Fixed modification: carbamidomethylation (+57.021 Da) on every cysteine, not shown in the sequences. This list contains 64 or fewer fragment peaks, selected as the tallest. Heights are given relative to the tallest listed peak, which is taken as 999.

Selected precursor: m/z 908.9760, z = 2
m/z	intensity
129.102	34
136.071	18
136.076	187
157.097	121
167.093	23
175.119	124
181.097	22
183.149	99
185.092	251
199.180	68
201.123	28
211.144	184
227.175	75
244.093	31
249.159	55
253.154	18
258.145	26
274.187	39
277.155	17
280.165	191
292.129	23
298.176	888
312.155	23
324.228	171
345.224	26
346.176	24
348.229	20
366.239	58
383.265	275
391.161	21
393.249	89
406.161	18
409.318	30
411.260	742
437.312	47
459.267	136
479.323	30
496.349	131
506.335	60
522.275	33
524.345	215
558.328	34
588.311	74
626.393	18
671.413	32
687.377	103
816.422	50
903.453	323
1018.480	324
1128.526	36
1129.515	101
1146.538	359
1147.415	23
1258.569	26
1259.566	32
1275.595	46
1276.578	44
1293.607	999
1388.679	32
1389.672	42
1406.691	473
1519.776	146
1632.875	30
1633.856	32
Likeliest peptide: SPLLIFQDSEVENAVR [99%]
PTMs: none
Theoretical neutral mass: 1815.9367 Da
Precursor error: +0.4 ppm
Share of listed intensity explained: 89%
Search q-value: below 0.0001
Observed mass: 1815.937 Da
Residues the ladder does not order: S1-P2
Peak identities: 157.097 [a2], 175.119 [y1], 183.149 [internal PL-CO], 185.092 [b2], 199.180 [internal LL-CO], 211.144 [internal PL], 227.175 [internal LL], 244.093 [internal QD], 274.187 [y2], 280.165 [b3-H2O], 298.176 [b3], 324.228 [internal PLL], 345.224 [y3], 383.265 [a4], 391.161 [internal FQD], 393.249 [b4-H2O], 411.260 [b4], 437.312 [internal PLLI], 459.267 [y4], 496.349 [a5], 506.335 [b5-H2O], 524.345 [b5], 588.311 [y5], 671.413 [b6], 687.377 [y6], 816.422 [y7], 903.453 [y8], 1018.480 [y9], 1128.526 [y10-H2O], 1129.515 [y10-NH3], 1146.538 [y10], 1275.595 [y11-H2O], 1276.578 [y11-NH3], 1293.607 [y11], 1388.679 [y12-H2O], 1389.672 [y12-NH3], 1406.691 [y12], 1519.776 [y13]

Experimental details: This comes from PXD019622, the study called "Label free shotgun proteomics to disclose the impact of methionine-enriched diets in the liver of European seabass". Sample source (organism): Dicentrarchus labrax. Sample conditions: material: liver; time: 85 days of feeding. Proteins were subjected to digestion with trypsin. The experiment used Q Exactive as its mass spectrometer.